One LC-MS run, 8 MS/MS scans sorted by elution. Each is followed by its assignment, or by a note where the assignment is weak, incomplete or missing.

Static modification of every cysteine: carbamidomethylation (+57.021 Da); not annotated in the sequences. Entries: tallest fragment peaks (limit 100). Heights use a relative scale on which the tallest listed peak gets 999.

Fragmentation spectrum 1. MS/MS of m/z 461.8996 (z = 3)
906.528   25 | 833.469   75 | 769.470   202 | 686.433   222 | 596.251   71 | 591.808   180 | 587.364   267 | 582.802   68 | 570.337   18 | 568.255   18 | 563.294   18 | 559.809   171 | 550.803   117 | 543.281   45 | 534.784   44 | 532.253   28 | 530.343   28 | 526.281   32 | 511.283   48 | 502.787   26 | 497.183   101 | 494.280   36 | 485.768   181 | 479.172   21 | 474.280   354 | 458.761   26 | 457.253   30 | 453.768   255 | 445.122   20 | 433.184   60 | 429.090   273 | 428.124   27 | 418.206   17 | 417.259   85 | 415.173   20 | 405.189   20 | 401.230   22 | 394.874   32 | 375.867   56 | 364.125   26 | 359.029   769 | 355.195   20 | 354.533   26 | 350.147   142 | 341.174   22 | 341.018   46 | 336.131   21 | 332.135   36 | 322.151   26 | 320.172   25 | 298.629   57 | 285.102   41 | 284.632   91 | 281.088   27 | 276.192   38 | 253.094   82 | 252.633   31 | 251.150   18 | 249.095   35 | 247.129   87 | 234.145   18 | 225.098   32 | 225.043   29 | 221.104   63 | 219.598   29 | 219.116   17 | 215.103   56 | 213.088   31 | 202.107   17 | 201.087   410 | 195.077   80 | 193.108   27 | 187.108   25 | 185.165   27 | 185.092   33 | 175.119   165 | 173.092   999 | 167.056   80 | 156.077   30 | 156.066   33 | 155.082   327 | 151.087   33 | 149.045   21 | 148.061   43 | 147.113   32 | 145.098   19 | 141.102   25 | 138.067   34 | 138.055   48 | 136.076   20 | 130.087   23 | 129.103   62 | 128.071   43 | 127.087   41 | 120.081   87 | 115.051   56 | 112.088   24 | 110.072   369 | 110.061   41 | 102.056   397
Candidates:
- AEPDHM[Oxidation]VLGK[GG]R via the M+1 peak: near certain, 99%
Backbone bonds with an ion: 9 of 10
Source protein: Isoleucine--tRNA ligase, cytoplasmic (IARS1, P41252)
Identified fragments: 102.056 -> E immonium, 110.072 -> H immonium, 112.088 -> R-NH3 immonium, 173.092 -> a2, 175.119 -> y1, 201.087 -> b2, 350.147 -> internal PDH, 394.874 -> y9^3, 417.259 -> y2, 453.768 -> y7-CH4SO^2, 457.253 -> y3-NH3, 474.280 -> y3, 485.768 -> y7^2, 497.183 -> internal PDHM[Oxidation], 511.283 -> y8-CH4SO^2, 543.281 -> y8^2, 559.809 -> y9-CH4SO^2, 570.337 -> y4-NH3, 582.802 -> y9-H2O^2, 587.364 -> y4, 591.808 -> y9^2, 596.251 -> internal PDHM[Oxidation]V, 686.433 -> y5, 769.470 -> y6-CH4SO, 833.469 -> y6, 906.528 -> y7-CH4SO

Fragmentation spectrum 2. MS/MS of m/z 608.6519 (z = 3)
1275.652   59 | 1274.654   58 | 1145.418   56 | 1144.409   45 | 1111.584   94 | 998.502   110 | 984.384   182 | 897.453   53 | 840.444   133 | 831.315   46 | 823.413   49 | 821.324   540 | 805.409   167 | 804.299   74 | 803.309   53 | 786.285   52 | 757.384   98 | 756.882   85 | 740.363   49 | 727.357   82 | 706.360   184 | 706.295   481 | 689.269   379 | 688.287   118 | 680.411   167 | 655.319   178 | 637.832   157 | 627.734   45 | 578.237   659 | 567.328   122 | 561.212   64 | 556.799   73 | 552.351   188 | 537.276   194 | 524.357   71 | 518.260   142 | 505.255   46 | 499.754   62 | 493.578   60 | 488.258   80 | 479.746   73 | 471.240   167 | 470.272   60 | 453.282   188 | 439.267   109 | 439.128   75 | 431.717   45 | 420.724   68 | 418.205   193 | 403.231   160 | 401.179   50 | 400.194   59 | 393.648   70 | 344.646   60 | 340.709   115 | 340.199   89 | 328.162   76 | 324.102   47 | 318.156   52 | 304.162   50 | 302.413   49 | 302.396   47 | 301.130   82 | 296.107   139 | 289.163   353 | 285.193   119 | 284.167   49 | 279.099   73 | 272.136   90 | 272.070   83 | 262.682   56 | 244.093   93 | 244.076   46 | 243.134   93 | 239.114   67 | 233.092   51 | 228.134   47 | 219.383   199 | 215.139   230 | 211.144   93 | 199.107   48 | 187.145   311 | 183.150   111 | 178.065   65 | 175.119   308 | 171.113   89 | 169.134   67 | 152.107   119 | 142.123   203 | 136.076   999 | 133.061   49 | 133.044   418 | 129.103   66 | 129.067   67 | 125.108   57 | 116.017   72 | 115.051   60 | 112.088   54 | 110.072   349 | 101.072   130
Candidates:
- LTPTHYLTK[GG]HDVER: near certain, 99%
Backbone bonds with an ion: 12 of 13
Source protein: Dolichyl-diphosphooligosaccharide--protein glycosyltransferase subunit 2 (RPN2, P04844)
Cleavage: one end was not made by the enzyme
Identified fragments: 110.072 -> H immonium, 112.088 -> R-NH3 immonium, 136.076 -> Y immonium, 175.119 -> y1, 187.145 -> a2, 215.139 -> b2, 304.162 -> y2, 328.162 -> y5^2, 403.231 -> y3, 499.754 -> y7^2, 518.260 -> y4, 537.276 -> y12^3, 637.832 -> y9^2, 655.319 -> y5, 706.360 -> y10^2, 756.882 -> y11^2, 757.384 -> y11^2 M+1, 805.409 -> y12^2, 897.453 -> y6, 998.502 -> y7, 1111.584 -> y8, 1274.654 -> y9, 1275.652 -> y9 M+1

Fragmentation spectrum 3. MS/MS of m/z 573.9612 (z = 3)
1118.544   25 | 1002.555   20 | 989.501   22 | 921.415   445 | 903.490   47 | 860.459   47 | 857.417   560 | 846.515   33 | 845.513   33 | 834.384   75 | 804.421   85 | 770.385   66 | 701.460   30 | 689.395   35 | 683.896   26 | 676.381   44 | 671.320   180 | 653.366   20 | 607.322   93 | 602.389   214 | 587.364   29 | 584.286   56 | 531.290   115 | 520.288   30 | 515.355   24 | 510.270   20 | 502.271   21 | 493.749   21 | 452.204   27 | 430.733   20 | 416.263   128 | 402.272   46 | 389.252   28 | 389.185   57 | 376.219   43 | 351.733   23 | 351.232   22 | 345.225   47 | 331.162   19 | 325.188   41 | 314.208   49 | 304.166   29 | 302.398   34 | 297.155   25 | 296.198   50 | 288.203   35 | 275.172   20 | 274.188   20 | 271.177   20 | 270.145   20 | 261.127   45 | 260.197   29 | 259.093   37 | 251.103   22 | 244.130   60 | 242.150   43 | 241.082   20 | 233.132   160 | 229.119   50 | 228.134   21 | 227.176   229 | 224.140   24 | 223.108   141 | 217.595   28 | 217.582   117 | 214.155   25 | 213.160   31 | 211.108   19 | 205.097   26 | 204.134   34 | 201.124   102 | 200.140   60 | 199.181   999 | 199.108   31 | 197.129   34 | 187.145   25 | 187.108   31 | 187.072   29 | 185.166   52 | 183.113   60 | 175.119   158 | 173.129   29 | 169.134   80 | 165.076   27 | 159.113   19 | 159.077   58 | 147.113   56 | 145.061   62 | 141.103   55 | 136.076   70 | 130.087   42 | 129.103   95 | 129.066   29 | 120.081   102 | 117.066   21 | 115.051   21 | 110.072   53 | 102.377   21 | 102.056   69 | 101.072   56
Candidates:
- M[Oxidation]LQLVEESK[GG]DAGIR via the M+1 peak: very likely, 90%
Backbone bonds with an ion: 11 of 13
Source protein: Synaptosomal-associated protein 25 (SNAP25, P60880)
Identified fragments: 101.072 -> Q immonium, 102.056 -> E immonium, 175.119 -> y1, 197.129 -> b2-CH4SO, 233.132 -> a2, 261.127 -> b2, 271.177 -> y2-NH3, 288.203 -> y2, 325.188 -> b3-CH4SO, 345.225 -> y3, 389.185 -> b3, 416.263 -> y4, 430.733 -> y7^2, 502.271 -> b4, 531.290 -> y5, 860.459 -> y7, 989.501 -> y8, 1118.544 -> y9

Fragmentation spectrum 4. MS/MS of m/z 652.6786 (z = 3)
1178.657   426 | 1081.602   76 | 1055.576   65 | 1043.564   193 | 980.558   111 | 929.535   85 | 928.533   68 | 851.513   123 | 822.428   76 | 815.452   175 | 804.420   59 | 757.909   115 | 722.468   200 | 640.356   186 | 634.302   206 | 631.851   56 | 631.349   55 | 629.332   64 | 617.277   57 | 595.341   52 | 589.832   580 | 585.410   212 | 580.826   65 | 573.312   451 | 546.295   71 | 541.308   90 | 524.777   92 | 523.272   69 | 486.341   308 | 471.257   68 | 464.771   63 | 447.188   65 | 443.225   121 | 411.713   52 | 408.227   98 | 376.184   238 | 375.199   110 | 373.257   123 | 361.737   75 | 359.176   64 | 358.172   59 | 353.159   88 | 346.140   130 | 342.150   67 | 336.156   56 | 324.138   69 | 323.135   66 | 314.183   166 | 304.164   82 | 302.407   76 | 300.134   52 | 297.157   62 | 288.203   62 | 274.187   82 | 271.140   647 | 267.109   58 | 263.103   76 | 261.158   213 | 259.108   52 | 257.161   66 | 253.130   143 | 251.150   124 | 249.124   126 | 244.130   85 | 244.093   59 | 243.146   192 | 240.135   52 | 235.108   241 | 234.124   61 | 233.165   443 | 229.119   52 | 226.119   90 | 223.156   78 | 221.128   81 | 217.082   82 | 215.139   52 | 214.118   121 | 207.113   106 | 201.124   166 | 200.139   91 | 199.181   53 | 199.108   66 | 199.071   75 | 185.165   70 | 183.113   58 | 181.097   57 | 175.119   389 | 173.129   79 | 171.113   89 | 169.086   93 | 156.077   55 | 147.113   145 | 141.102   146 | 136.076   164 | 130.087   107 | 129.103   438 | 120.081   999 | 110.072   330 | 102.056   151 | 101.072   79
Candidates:
- AK[GG]ESFTPTEEHVLVVR: near certain, 99%
Backbone bonds with an ion: 13 of 15
Cleavage: one end was not made by the enzyme
Identified fragments: 102.056 -> E immonium, 110.072 -> H immonium, 120.081 -> F immonium, 175.119 -> y1, 257.161 -> y2-NH3, 274.187 -> y2, 297.157 -> b2-NH3, 314.183 -> b2, 336.156 -> internal SFT, 361.737 -> y6^2, 373.257 -> y3, 443.225 -> b3, 486.341 -> y4, 541.308 -> y9^2, 580.826 -> y10-H2O^2, 585.410 -> y5, 589.832 -> y10^2, 631.349 -> y11-H2O^2, 631.851 -> y11-H2O^2 M+1, 640.356 -> y11^2, 722.468 -> y6, 851.513 -> y7, 980.558 -> y8, 1081.602 -> y9, 1178.657 -> y10

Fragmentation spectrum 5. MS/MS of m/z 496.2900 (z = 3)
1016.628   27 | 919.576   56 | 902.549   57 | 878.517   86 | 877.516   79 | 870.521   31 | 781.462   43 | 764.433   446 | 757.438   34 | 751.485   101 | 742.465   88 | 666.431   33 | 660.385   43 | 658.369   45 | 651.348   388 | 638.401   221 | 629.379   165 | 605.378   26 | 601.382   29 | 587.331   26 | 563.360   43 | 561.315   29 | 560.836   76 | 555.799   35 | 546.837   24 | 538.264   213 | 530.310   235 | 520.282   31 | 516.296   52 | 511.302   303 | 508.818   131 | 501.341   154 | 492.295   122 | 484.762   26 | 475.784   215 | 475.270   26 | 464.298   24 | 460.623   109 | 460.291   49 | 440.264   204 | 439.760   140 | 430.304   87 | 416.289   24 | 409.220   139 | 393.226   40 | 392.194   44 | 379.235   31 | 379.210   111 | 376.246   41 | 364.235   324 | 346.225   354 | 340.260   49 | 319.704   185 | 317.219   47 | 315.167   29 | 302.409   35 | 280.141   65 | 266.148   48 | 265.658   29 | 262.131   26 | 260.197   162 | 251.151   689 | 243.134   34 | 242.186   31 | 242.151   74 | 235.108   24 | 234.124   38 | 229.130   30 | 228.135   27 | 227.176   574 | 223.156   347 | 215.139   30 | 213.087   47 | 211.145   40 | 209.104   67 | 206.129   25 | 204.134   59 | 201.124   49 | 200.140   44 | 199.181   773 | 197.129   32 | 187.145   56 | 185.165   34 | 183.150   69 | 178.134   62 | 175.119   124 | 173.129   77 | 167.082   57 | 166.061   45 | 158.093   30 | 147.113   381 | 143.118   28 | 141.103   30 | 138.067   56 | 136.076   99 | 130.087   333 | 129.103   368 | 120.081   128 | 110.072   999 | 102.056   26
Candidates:
- HLLP[Oxidation]CVIHAAVLK: likely, 75%
Identified fragments: 110.072 -> H immonium, 129.103 -> y1-H2O, 130.087 -> y1-NH3, 147.113 -> y1, 223.156 -> a2, 242.151 -> internal AAV, 242.186 -> y2-H2O, 251.151 -> b2, 260.197 -> y2, 280.141 -> internal HAA, 319.704 -> y6^2, 346.225 -> b3-H2O, 364.235 -> b3, 376.246 -> y7^2, 379.210 -> internal HAAV, 393.226 -> internal IHAA, 430.304 -> y4, 484.762 -> b8-H2O^2, 501.341 -> y5, 520.282 -> b9-H2O^2, 555.799 -> b10-H2O^2, 638.401 -> y6, 751.485 -> y7

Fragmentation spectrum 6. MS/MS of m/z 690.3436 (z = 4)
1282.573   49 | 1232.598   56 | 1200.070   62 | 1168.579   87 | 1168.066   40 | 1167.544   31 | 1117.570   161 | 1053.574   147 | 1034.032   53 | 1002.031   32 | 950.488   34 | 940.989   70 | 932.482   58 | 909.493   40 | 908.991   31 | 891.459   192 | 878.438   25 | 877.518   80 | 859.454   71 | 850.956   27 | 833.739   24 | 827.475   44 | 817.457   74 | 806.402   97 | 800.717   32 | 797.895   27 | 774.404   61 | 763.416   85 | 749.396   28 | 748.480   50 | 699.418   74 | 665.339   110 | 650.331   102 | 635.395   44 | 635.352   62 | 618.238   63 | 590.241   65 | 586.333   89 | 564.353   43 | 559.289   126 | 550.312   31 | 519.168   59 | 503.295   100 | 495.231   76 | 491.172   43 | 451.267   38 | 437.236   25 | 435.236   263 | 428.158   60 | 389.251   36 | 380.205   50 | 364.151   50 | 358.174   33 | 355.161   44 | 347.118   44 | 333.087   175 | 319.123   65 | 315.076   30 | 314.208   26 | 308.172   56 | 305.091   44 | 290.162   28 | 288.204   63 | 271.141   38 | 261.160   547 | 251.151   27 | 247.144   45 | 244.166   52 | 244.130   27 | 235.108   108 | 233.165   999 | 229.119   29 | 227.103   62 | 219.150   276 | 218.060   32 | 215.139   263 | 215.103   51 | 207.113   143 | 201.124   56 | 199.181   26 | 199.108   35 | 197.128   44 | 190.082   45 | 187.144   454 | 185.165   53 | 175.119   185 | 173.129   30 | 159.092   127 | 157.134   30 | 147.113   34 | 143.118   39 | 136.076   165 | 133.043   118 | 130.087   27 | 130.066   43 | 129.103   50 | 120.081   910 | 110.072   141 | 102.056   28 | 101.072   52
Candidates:
- IFVN[Deamidated]GCWVGIHK[GG]DPEQLM[Oxidation]NTLR: very likely, 90%
Backbone bonds with an ion: 13 of 21
Source protein: DNA-directed RNA polymerase II subunit RPB2 (POLR2B, P30876)
Identified fragments: 101.072 -> Q immonium, 102.056 -> E immonium, 110.072 -> H immonium, 120.081 -> F immonium, 133.043 -> C(cam) immonium, 159.092 -> W immonium, 175.119 -> y1, 187.144 -> internal TL-CO, 197.128 -> internal TL-H2O, 199.108 -> internal PE-CO, 215.103 -> internal VN[Deamidated], 215.139 -> internal TL, 218.060 -> internal GC, 219.150 -> internal FV-CO, 227.103 -> internal PE, 233.165 -> a2, 247.144 -> internal FV, 251.151 -> internal IH, 261.160 -> b2, 288.204 -> y2, 308.172 -> internal GIH, 319.123 -> internal CW-CO, 333.087 -> internal N[Deamidated]GC, 347.118 -> internal CW, 355.161 -> internal PEQ, 358.174 -> internal K[GG]D, 380.205 -> internal HK[GG], 389.251 -> y3, 437.236 -> y7-H2O^2, 495.231 -> internal HK[GG]D, 503.295 -> y4, 519.168 -> internal N[Deamidated]GCW, 550.312 -> internal GIHK[GG], 559.289 -> y9^2, 586.333 -> y5-CH4SO, 650.331 -> y5, 699.418 -> y6-CH4SO, 763.416 -> y6, 774.404 -> y12-CH4SO^2, 797.895 -> y12-NH3^2, 806.402 -> y12^2, 827.475 -> y7-CH4SO, 908.991 -> y15-CH4SO^2, 909.493 -> y15-CH4SO^2 M+1, 932.482 -> y15-NH3^2, 940.989 -> y15^2, 1002.031 -> y16-CH4SO^2, 1034.032 -> y16^2, 1053.574 -> y9-CH4SO, 1117.570 -> y9, 1168.066 -> y19-CH4SO^2, 1200.070 -> y19^2, 1232.598 -> y10

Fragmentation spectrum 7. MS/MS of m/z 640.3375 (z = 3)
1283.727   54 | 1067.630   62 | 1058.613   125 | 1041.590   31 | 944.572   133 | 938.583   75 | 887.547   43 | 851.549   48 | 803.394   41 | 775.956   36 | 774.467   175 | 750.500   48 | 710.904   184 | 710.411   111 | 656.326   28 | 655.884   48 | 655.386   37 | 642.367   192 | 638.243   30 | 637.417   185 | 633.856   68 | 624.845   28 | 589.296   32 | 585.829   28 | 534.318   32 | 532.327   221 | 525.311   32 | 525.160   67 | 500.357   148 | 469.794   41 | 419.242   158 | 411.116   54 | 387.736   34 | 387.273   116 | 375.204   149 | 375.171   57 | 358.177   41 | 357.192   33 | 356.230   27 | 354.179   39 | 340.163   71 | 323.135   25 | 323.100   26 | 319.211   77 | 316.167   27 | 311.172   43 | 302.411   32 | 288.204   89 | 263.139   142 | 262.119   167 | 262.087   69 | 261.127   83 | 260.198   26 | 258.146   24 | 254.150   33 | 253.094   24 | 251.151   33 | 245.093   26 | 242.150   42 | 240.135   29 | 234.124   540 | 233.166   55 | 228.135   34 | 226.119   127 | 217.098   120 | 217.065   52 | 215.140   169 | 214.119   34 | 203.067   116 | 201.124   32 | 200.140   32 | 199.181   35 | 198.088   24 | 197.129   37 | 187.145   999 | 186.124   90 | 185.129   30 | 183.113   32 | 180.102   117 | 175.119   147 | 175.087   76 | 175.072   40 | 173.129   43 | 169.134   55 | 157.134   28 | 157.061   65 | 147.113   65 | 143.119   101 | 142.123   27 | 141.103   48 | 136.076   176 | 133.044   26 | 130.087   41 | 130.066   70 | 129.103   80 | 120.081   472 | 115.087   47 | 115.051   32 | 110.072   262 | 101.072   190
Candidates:
- NFLM[Oxidation]NPQNGLK[GG]IRPF: near certain, 99%
Backbone bonds with an ion: 10 of 14
Source protein: Ubiquitin-like domain-containing CTD phosphatase 1 (UBLCP1, Q8WVY7)
Cleavage: one end was not made by the enzyme
Identified fragments: 101.072 -> Q immonium, 120.081 -> F immonium, 234.124 -> a2, 245.093 -> b2-NH3, 262.119 -> b2, 263.139 -> y2, 340.163 -> internal NPQ, 357.192 -> b3-H2O, 358.177 -> b3-NH3, 375.171 -> internal LM[Oxidation]N, 375.204 -> b3, 387.736 -> y5^2, 419.242 -> y3, 532.327 -> y4, 633.856 -> y10-NH3^2, 642.367 -> y10^2, 774.467 -> y5, 887.547 -> y6, 944.572 -> y7, 1041.590 -> y8-NH3, 1058.613 -> y8, 1283.727 -> y10

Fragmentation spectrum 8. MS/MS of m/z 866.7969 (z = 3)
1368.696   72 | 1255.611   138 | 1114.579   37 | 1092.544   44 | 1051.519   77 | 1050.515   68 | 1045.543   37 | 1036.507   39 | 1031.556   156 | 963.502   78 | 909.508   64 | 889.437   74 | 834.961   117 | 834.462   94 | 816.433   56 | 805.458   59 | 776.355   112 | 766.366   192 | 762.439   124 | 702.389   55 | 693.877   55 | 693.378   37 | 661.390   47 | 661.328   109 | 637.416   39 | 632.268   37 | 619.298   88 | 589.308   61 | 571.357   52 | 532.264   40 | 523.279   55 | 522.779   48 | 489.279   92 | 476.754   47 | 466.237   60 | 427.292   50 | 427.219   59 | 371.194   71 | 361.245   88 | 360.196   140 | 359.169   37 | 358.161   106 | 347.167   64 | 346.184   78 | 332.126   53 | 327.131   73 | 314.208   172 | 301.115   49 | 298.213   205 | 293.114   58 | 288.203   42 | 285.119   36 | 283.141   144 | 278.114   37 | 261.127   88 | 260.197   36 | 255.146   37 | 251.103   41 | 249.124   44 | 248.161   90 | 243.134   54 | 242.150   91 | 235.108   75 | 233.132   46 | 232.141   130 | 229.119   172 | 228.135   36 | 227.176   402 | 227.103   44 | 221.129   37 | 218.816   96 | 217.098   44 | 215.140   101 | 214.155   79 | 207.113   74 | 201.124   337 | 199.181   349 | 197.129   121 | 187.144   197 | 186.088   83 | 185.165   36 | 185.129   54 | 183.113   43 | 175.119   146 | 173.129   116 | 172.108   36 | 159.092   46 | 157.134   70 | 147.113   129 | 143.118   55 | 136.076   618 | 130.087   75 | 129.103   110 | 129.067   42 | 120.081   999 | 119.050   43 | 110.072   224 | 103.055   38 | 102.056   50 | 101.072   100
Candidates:
- LLALGENYELLIYEFNLK[GG]DGR via the M+1 peak: near certain, 98%
Backbone bonds with an ion: 12 of 20
Source protein: Spatacsin (SPG11, Q96JI7)
Identified fragments: 102.056 -> E immonium, 120.081 -> F immonium, 136.076 -> Y immonium, 175.119 -> y1, 199.181 -> a2, 227.176 -> b2, 232.141 -> y2, 242.150 -> internal ALG, 298.213 -> b3, 301.115 -> internal GEN, 347.167 -> y3, 371.194 -> internal ALGE, 589.308 -> y4, 619.298 -> y9-H2O^2, 702.389 -> y5, 816.433 -> y6, 963.502 -> y7, 1092.544 -> y8, 1255.611 -> y9, 1368.696 -> y10

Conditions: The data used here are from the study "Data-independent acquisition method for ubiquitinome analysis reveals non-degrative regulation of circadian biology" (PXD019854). Species: Homo sapiens. Proteins were proteolysed with trypsin. Spectra were acquired by HCD fragmentation; the instrument was Q Exactive.